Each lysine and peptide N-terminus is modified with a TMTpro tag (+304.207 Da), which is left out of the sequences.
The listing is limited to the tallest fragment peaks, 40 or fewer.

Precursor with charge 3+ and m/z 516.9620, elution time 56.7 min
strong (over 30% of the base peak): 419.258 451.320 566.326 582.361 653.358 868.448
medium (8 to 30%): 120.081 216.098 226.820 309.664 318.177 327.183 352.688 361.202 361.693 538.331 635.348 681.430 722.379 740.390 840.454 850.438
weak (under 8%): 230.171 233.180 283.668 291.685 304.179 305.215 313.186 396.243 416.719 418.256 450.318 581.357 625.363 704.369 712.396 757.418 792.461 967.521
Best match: NFSSQVMK
Confidence: 0.99
Formula: C56[13C]14H115N13[15N]4O19S; Monoisotopic mass: 1547.8627 Da; Precursor error: +1.0 ppm; Intensity explained: 81%; Backbone bonds with an ion: 7 of 7; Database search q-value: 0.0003; Order taken from the database: none
Peaks accounted for: {"y2": 582.361, "y1": 451.320, "b1": 419.258, "b2": 566.326, "b3": 653.358, "b5": 868.448, "y3": 681.430, "b4": 740.390, "b4-H2O": 722.379, "immonium F": 120.081, "b3-H2O": 635.348, "a2": 538.331, "b5-H2O": 850.438, "int SQ": 216.098, "a5": 840.454, "cleaved tag": 305.215, "a3": 625.363, "y4-NH3": 792.461, "a4": 712.396, "y2++": 291.685, "b6": 967.521}

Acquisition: Sample origin: Bdellovibrio bacteriovorus HD100. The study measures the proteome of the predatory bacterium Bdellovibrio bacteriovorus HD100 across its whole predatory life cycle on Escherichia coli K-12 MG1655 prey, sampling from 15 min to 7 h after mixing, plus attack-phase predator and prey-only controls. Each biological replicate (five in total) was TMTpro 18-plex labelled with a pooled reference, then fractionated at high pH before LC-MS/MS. Proteins were subjected to digestion with trypsin. Instrument = Orbitrap Fusion Lumos.